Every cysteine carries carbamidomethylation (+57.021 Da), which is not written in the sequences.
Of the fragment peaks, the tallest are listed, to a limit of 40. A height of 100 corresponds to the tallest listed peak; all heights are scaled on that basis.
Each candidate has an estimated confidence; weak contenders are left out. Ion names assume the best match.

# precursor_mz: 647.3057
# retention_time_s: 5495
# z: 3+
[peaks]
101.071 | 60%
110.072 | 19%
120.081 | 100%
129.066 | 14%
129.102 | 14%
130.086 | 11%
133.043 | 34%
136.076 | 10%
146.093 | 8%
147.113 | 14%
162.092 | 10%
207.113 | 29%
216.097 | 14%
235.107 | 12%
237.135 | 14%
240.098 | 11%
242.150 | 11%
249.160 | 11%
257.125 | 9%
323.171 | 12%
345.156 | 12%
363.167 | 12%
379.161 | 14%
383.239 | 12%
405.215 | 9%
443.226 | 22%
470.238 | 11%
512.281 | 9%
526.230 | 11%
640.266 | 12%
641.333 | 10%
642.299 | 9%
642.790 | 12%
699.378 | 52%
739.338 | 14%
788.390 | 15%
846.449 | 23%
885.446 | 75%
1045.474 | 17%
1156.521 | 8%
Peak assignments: imm. Q at 101.071, imm. H at 110.072, imm. F at 120.081, y1-H2O at 129.102, y1-NH3 at 130.086, imm. C(cam) at 133.043, imm. Y at 136.076, y1 at 147.113, a2 at 207.113, SQ internal at 216.097, b2 at 235.107, HV internal at 237.135, LQ internal at 242.150, QQ internal at 257.125, b3-H2O at 345.156, b3 at 363.167, SQY internal at 379.161, y3 at 383.239, QYL internal at 405.215, y7^2 at 443.226, y4 at 512.281, b4 at 526.230, y10-H2O^2 at 642.299, y10-NH3^2 at 642.790, PFEEHV internal at 739.338, y6 at 788.390, y7 at 885.446, y8 at 1045.474
Candidates:
1. FSQYLQQCPFEEHVK 0.99
PTMs: only the fixed ones
Chemical formula: C88H126N22O26S
Intensity explained: 77%
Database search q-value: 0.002
Cleavage: one end was not made by the enzyme
Order not fixed by the main ion series: F1-S2, L5-Q7, F10-E11, H13-V14

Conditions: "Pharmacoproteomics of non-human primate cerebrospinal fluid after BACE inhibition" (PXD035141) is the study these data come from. This sample is of Macaca mulatta origin. Conditions of this sample: material: cerebrospinal fluid. The peptides result from digestion with trypsin. For these measurements the instrument was Q Exactive and fragmentation was done by HCD.